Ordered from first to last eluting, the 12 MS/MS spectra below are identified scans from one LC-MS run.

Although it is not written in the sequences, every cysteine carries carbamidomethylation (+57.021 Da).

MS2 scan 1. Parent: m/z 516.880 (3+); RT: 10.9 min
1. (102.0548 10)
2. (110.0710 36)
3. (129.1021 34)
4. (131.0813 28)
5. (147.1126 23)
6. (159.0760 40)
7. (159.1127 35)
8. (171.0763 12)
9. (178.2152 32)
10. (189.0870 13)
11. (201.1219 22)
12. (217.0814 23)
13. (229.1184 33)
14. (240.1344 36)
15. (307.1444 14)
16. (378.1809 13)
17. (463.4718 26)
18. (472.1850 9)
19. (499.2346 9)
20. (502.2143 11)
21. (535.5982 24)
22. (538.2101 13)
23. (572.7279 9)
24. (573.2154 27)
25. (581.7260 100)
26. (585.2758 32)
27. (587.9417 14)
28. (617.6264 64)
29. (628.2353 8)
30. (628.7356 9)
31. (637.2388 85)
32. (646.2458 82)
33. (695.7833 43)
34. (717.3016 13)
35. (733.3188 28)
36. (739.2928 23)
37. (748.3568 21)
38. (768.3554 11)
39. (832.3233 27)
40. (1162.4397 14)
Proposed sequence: ASVESNEDSDHACK
Chance of being right: 0.99
Calculated monoisotopic mass: 1547.6158 Da
Observed mass: 1547.618 Da
Peaks accounted for: immonium E at 102.05; immonium H at 110.07; y1-H2O at 129.10; a2 at 131.08; y1 at 147.11; b2 at 159.08; int ES-CO at 189.09; int VE-CO at 201.12; int ES at 217.08; int VE at 229.12; b3-H2O at 240.13; y2 at 307.14; y3 at 378.18; y8-H2O^2+ at 472.19; y9^2+ at 538.21; y10-H2O^2+ at 572.73; y10-NH3^2+ at 573.22; y10^2+ at 581.73; y11-H2O^2+ at 637.24; y11^2+ at 646.25; y12^2+ at 695.78; b7 at 717.30; y13^2+ at 739.29; b8 at 832.32; y10 at 1162.44

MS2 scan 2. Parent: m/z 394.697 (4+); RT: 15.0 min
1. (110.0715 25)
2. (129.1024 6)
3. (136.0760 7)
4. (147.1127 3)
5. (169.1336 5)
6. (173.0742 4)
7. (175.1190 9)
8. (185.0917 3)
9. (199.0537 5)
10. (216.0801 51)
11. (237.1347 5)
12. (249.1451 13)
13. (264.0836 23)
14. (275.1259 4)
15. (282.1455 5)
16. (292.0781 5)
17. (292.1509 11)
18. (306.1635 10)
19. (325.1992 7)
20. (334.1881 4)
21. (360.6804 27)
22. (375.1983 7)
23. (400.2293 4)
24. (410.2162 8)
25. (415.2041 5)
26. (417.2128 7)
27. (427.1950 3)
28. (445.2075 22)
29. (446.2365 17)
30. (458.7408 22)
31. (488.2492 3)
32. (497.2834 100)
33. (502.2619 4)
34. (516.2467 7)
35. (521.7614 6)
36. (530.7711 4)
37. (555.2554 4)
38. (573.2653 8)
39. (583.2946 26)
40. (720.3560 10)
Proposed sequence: PPSYAGSPVHHAAER
Chance of being right: 0.99
Calculated monoisotopic mass: 1574.7590 Da
Observed mass: 1574.759 Da
Peaks accounted for: immonium H at 110.07; immonium Y at 136.08; y1 at 175.12; int PS at 185.09; int VH at 237.13; int HH at 275.13; b3 at 282.15; y5^2+ at 292.15; y8^3+ at 306.16; int PVH at 334.19; y6^2+ at 360.68; y3 at 375.20; y7^2+ at 410.22; a4 at 417.21; b4-H2O at 427.20; b4 at 445.21; y4 at 446.24; y8^2+ at 458.74; a5 at 488.25; y9^2+ at 502.26; b5 at 516.25; y10-H2O^2+ at 521.76; y10^2+ at 530.77; b6-H2O at 555.26; b6 at 573.27; y5 at 583.29; y6 at 720.36

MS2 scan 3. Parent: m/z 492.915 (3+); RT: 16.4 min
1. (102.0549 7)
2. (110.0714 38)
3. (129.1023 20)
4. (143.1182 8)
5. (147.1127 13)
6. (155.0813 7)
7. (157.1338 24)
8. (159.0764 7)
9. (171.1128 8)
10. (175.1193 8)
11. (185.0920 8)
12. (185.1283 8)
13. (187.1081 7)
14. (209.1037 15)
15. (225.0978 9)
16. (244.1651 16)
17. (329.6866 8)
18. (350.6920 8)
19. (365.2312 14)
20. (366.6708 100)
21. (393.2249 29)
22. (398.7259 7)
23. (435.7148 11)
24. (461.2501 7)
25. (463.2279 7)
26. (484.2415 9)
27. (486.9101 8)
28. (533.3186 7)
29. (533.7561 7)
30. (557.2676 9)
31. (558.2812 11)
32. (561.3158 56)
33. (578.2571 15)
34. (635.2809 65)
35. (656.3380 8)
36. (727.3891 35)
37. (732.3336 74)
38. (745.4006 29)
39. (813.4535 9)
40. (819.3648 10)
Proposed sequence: ALAHPAPSPGSCSPK
Chance of being right: 0.99
Calculated monoisotopic mass: 1475.7191 Da
Observed mass: 1475.723 Da
Peaks accounted for: immonium H at 110.07; y1-H2O at 129.10; y1 at 147.11; int PG at 155.08; a2 at 157.13; int PS at 185.09; b2 at 185.13; int AH at 209.10; y2 at 244.17; b7^2+ at 329.69; a4 at 365.23; y7^2+ at 366.67; b4 at 393.22; precursor-H2O^3+ at 486.91; a6 at 533.32; y11-H2O^2+ at 533.76; b6 at 561.32; y5 at 578.26; y6 at 635.28; b8-H2O at 727.39; y7 at 732.33; b8 at 745.40; y8 at 819.36

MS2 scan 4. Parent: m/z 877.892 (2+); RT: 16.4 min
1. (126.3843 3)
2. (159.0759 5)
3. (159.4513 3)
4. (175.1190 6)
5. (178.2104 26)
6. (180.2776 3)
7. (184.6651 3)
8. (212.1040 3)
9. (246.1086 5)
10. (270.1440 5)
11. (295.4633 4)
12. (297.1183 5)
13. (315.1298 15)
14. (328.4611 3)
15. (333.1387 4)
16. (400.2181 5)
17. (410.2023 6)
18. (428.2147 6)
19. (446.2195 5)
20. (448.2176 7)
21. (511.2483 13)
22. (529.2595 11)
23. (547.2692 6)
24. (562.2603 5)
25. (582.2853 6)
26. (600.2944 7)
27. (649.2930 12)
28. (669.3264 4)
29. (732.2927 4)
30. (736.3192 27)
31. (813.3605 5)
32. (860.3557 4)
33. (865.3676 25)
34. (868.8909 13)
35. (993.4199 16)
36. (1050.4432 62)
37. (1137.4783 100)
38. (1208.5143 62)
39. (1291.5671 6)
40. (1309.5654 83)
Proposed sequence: SASSLTASGQESSNGTDR
Chance of being right: 0.99
Calculated monoisotopic mass: 1753.7715 Da
Observed mass: 1753.769 Da
Peaks accounted for: b2 at 159.08; y1 at 175.12; b3 at 246.11; b4-H2O at 315.13; b4 at 333.14; b5-H2O at 428.21; b5 at 446.22; y4 at 448.22; b6-H2O at 529.26; b6 at 547.27; y5 at 562.26; b7-H2O at 600.29; y6 at 649.29; y7 at 736.32; y8 at 865.37; precursor-H2O^2+ at 868.89; y9 at 993.42; y10 at 1050.44; y11 at 1137.48; y12 at 1208.51; y13-H2O at 1291.57; y13 at 1309.57

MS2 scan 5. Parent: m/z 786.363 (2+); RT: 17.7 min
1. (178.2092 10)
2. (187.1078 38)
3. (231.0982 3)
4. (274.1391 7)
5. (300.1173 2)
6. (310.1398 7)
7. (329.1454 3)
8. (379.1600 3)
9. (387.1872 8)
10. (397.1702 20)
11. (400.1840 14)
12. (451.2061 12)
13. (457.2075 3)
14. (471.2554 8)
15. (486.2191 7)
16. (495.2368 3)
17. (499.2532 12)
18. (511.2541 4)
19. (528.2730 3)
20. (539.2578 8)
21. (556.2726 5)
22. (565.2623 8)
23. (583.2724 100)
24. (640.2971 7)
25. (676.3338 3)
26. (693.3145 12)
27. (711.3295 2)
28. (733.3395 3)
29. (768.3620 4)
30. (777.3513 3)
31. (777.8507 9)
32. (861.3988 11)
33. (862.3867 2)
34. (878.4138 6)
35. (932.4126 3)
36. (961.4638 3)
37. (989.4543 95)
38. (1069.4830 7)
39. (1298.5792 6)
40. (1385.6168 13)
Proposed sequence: GAGAGHPGAGGAQPPDSPA
Chance of being right: 0.90
Calculated monoisotopic mass: 1570.7124 Da
Observed mass: 1570.711 Da
Peaks accounted for: y2 at 187.11; y3 at 274.14; int PDS at 300.12; int PPD at 310.14; int PPDS at 397.17; b6 at 451.21; y5 at 486.22; b13^2+ at 495.24; y6-H2O at 565.26; y6 at 583.27; b17^2+ at 693.31; y7 at 711.33; b10 at 733.34; precursor-H2O^2+ at 777.35; precursor-NH3^2+ at 777.85; b12 at 861.40; y10-H2O at 878.41; a13 at 961.46; b13 at 989.45; b14-NH3 at 1069.48; b16 at 1298.58; b17 at 1385.62

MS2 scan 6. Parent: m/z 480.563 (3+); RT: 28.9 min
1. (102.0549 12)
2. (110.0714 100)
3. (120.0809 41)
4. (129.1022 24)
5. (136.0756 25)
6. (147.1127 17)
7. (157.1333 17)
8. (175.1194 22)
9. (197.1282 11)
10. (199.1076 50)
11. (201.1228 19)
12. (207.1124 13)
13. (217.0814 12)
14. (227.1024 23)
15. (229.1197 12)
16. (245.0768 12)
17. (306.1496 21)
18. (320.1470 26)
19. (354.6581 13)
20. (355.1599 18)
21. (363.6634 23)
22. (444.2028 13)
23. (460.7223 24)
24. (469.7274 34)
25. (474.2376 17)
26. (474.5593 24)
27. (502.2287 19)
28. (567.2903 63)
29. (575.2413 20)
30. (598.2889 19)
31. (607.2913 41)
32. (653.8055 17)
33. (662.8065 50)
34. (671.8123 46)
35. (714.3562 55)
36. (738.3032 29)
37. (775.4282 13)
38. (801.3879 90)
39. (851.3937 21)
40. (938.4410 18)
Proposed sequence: PEGAFHSFGYTAR
Chance of being right: 0.99
Calculated monoisotopic mass: 1438.6630 Da
Observed mass: 1438.667 Da
Peaks accounted for: immonium E at 102.05; immonium H at 110.07; immonium F at 120.08; immonium Y at 136.08; y1 at 175.12; a2 at 199.11; b2 at 227.10; b6^2+ at 320.15; b7-H2O^2+ at 354.66; b4 at 355.16; b7^2+ at 363.66; y8-H2O^2+ at 460.72; y8^2+ at 469.73; a5 at 474.24; precursor-H2O^3+ at 474.56; b5 at 502.23; y5 at 567.29; y11-H2O^2+ at 598.29; y11^2+ at 607.29; y12-H2O^2+ at 662.81; y12^2+ at 671.81; y6 at 714.36; y7 at 801.39; y8 at 938.44

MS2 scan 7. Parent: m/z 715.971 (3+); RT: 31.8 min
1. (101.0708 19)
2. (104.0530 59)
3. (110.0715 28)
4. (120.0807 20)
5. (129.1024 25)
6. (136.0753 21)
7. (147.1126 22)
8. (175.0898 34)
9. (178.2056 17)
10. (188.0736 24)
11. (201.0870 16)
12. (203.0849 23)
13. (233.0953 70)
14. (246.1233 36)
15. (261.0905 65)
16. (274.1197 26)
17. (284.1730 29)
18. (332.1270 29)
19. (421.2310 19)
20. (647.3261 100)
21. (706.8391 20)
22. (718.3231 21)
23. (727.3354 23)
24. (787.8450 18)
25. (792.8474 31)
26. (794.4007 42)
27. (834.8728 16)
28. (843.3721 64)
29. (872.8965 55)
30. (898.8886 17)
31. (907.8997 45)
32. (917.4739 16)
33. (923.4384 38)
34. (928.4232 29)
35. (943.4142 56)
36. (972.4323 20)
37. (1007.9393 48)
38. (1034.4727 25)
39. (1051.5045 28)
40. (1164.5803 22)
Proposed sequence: EAEETMECLQEFPEHHK picked at isotope +2
Chance of being right: 0.90
Calculated monoisotopic mass: 2142.8987 Da
Observed mass: 2144.891 Da (M+2 peak)
Peaks accounted for: immonium Q at 101.07; immonium M at 104.05; immonium H at 110.07; immonium F at 120.08; y1-H2O at 129.10; y1 at 147.11; b2 at 201.09; int TM at 233.10; int CL-CO at 246.12; int ME at 261.09; int CL at 274.12; y2 at 284.17; y3 at 421.23; y5 at 647.33; y11-H2O^2+ at 718.32; y11^2+ at 727.34; y12^2+ at 792.85; y6 at 794.40; y13-NH3^2+ at 834.87; y13^2+ at 843.37; y14-H2O^2+ at 898.89; y14^2+ at 907.90; y7 at 923.44; y15^2+ at 972.43; y16^2+ at 1007.94; y8-NH3 at 1034.47; y8 at 1051.50; y9 at 1164.58

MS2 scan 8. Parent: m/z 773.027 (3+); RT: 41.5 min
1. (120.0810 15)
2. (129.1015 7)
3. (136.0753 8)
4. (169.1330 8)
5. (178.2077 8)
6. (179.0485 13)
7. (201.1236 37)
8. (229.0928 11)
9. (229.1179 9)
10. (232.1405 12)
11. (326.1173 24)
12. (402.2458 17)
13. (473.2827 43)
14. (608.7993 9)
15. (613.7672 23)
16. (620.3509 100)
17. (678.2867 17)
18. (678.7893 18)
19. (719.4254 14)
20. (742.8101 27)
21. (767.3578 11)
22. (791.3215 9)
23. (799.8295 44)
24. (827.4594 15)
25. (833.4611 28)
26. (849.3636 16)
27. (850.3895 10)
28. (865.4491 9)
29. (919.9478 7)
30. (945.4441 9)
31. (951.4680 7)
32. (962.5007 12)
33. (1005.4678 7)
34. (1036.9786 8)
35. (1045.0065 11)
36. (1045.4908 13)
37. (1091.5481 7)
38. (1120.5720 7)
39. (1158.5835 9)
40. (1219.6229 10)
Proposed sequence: DISIHHFTCDEENVFAAVGR
Chance of being right: 0.99
Calculated monoisotopic mass: 2316.0593 Da
Observed mass: 2316.059 Da
Peaks accounted for: immonium F at 120.08; a2 at 201.12; b2 at 229.12; y2 at 232.14; y4 at 402.25; y5 at 473.28; b10^2+ at 613.77; y6 at 620.35; b11^2+ at 678.29; b11^2+ iso1 at 678.79; y7 at 719.43; b12^2+ at 742.81; precursor-NH3^3+ at 767.36; b13-NH3^2+ at 791.32; b13^2+ at 799.83; y8 at 833.46; b14^2+ at 849.36; b8 at 951.47; y9 at 962.50; y10 at 1091.55

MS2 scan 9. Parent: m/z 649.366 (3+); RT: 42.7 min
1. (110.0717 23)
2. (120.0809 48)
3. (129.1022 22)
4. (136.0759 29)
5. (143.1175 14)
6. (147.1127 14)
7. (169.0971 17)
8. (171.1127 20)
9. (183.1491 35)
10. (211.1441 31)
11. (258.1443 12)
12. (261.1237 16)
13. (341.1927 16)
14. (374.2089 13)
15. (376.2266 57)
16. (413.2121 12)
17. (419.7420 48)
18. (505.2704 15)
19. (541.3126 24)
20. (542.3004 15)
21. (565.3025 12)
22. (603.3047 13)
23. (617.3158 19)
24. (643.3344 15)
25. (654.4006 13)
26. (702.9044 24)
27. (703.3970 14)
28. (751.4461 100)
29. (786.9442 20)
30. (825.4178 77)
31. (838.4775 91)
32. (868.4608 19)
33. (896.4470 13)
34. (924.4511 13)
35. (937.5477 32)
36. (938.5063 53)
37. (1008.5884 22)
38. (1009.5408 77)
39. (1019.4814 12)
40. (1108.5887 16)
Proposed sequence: LPYPAPEGIAVSPLSLHGK
Chance of being right: 0.95
Calculated monoisotopic mass: 1945.0673 Da
Observed mass: 1945.076 Da
Peaks accounted for: immonium H at 110.07; y1-H2O at 129.10; immonium Y at 136.08; int GI-CO at 143.12; y1 at 147.11; int PA at 169.10; int GI at 171.11; a2 at 183.15; b2 at 211.14; int AVS at 258.14; int PY at 261.12; y3 at 341.19; b3 at 374.21; y7^2+ at 376.23; y8^2+ at 419.74; y5 at 541.31; b5 at 542.30; int PAPEGI at 565.30; y6 at 654.40; y14^2+ at 702.90; y14^2+ iso1 at 703.40; y7 at 751.45; y16^2+ at 786.94; b8 at 825.42; y8 at 838.48; y17^2+ at 868.46; y9 at 937.55; b9 at 938.51; y10 at 1008.59; b10 at 1009.54; b11 at 1108.59

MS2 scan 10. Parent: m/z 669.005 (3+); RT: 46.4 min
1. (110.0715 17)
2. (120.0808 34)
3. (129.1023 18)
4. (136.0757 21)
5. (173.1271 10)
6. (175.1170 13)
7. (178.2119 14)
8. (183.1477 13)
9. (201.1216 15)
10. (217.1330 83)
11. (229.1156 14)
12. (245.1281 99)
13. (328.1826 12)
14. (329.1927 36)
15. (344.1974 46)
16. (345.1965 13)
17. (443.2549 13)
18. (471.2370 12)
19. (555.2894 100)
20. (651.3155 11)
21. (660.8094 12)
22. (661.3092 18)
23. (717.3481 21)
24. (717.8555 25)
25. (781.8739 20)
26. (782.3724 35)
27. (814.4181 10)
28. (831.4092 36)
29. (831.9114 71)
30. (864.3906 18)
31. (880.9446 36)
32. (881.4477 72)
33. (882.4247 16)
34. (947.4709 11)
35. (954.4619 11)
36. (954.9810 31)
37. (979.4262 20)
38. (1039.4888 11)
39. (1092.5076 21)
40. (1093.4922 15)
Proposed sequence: PFVVELEVLDGHDPEPGR
Chance of being right: 0.99
Calculated monoisotopic mass: 2003.9953 Da
Observed mass: 2003.993 Da
Peaks accounted for: immonium H at 110.07; immonium F at 120.08; y1 at 175.12; int VE-CO at 201.12; a2 at 217.13; int VE at 229.12; b2 at 245.13; int VVE at 328.18; y3 at 329.19; b3 at 344.20; b3 iso1 at 345.20; b4 at 443.25; int VELE at 471.24; y5 at 555.29; y12^2+ at 660.81; y12^2+ iso1 at 661.31; y13^2+ at 717.35; y13^2+ iso1 at 717.86; y14^2+ at 781.87; y14^2+ iso1 at 782.37; b7 at 814.42; y15^2+ at 831.41; y15^2+ iso1 at 831.91; y8 at 864.39; y16^2+ at 880.94; y16^2+ iso1 at 881.45; y17^2+ at 954.46; y9 at 979.43; y10 at 1092.51

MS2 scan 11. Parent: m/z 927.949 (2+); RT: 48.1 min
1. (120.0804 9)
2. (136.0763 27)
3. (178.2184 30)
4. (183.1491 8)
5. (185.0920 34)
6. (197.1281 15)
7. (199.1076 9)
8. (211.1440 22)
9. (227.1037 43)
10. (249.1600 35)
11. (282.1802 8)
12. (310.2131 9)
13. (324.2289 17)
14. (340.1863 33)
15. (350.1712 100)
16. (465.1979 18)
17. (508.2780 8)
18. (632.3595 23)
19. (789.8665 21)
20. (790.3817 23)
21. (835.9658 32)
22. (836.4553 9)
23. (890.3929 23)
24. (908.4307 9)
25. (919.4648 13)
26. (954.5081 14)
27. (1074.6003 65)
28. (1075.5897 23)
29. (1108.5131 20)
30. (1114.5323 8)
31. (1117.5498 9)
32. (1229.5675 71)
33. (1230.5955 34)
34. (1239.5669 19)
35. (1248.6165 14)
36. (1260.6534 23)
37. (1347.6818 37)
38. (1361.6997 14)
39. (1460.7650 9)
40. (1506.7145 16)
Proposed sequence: YLPELMAEKDSLDPSF
Chance of being right: 0.90
Calculated monoisotopic mass: 1853.8757 Da
Observed mass: 1853.883 Da
Peaks accounted for: immonium F at 120.08; immonium Y at 136.08; a2 at 249.16; int LPE at 340.19; y3 at 350.17; y4 at 465.20; y14^2+ at 789.87; y14^2+ iso1 at 790.38; y8 at 908.43; y10 at 1108.51; y11 at 1239.57

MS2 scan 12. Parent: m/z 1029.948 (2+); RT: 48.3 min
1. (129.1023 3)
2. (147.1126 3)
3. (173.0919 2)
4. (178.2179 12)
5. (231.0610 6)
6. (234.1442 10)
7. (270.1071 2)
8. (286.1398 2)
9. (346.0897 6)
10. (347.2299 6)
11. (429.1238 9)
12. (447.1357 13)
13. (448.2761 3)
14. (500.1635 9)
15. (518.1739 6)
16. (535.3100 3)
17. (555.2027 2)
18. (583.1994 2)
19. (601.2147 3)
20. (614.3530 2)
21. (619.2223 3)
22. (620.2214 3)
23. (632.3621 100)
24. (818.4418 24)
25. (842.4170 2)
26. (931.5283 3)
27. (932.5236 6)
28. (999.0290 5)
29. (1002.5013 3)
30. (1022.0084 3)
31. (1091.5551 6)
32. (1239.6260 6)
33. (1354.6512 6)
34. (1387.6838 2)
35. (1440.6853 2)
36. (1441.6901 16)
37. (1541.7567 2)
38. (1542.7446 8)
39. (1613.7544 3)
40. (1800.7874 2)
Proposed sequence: DDDTATSDFCLWPSTLSK
Chance of being right: 0.99
Calculated monoisotopic mass: 2057.8888 Da
Observed mass: 2057.881 Da
Peaks accounted for: y1-H2O at 129.10; y1 at 147.11; int TA at 173.09; b2 at 231.06; y2 at 234.14; int PST at 286.14; b3 at 346.09; y3 at 347.23; b4-H2O at 429.12; b4 at 447.14; y4 at 448.28; b5-H2O at 500.16; b5 at 518.17; y5 at 535.31; b6-H2O at 601.21; y6-H2O at 614.35; b6 at 619.22; y6 at 632.36; y7 at 818.44; y8 at 931.53; y9 at 1091.56; y12 at 1440.69

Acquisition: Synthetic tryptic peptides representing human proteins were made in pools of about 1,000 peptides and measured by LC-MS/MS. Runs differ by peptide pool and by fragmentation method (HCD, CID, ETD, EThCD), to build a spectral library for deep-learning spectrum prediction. Conditions of this sample: run type: standard; material: synthetic tryptic peptide pool. For these measurements the instrument was Orbitrap Fusion ETD and fragmentation was done by HCD. The sample consists of synthetic peptides.